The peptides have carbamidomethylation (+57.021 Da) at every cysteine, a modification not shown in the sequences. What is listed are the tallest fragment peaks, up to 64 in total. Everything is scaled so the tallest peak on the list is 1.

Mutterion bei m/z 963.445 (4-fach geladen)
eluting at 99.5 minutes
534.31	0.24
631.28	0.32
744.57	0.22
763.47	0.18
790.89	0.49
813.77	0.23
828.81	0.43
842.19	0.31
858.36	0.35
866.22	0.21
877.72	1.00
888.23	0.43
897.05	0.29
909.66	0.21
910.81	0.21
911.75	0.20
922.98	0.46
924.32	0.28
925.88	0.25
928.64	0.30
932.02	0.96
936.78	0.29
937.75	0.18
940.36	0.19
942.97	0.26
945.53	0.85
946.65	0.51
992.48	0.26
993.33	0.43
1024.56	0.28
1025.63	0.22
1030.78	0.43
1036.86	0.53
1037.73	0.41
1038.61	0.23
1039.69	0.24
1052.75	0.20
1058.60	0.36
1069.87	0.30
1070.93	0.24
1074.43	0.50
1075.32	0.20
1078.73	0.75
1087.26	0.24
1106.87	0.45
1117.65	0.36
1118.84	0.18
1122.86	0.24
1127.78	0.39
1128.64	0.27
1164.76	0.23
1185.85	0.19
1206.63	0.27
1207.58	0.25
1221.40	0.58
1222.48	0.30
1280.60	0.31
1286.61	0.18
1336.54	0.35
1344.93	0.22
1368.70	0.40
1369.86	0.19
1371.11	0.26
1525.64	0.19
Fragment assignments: 534.31 -> b4 | 631.28 -> y5 | 744.57 -> y6 | 763.47 -> b12^2 | 790.89 -> b19^3 | 858.36 -> y7 | 877.72 -> b21^3 | 888.23 -> y14^2 | 932.02 -> b22^3 | 945.53 -> y8 or y15^2 | 1024.56 -> b8 | 1025.63 -> b8 iso1 | 1058.60 -> y9 | 1074.43 -> b26^3 | 1078.73 -> y17^2 | 1106.87 -> y27^3 | 1185.85 -> b19^2 | 1221.40 -> y20^2 or y10 | 1368.70 -> y11 | 1369.86 -> y11 iso1 | 1525.64 -> b12
Ranking: {"RFDDVEFDEEQDAVHEDRHIFYLSNIENNVR": "99%"}
Monoisotopic mass: 3849.7619 Da
Explained intensity: 43%
Bonds covered: 12 of 30
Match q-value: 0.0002
Taxon: Staphylococcus aureus

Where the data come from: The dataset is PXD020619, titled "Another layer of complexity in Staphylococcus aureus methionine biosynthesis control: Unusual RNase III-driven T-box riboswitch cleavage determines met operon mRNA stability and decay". Sample from Staphylococcus aureus subsp. aureus str. Newman. The sample: strain: Newman; material: cells; medium: chemically defined medium without methionine; treatment: methionine addition after methionine deprivation; dose: 10 mM methionine; time: 60 min after methionine addition; method: Orbitrap Elite, label-free. Digestion protease: trypsin. Spectra were acquired by CID fragmentation. Fragments were measured at unit resolution, so match them within 0.5 m/z.